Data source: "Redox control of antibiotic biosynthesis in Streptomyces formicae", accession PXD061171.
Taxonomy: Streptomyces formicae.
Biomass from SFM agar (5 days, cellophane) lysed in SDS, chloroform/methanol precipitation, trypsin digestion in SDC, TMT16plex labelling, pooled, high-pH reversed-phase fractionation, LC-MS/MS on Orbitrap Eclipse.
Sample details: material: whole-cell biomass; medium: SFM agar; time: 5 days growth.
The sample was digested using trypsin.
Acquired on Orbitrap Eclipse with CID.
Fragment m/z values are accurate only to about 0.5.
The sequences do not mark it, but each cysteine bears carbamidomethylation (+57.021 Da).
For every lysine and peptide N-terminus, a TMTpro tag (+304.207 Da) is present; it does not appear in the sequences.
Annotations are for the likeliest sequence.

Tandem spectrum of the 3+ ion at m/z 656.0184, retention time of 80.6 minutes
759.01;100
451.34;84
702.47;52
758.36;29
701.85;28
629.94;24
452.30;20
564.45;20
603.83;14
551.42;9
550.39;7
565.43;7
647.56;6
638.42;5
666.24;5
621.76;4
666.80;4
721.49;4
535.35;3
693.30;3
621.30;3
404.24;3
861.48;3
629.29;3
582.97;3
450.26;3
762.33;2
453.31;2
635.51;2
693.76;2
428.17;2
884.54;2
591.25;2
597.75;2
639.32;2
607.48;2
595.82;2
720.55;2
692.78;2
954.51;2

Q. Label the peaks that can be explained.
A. {"404.24": "b1", "451.34": "y1", "452.30": "y1 M+1", "550.39": "a3", "551.42": "b7++", "564.45": "y2 or y7++", "621.30": "y8++", "635.51": "y3", "701.85": "b10++", "758.36": "b11++", "954.51": "b6"}

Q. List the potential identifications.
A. VSSFNDFDDAIK, 0.99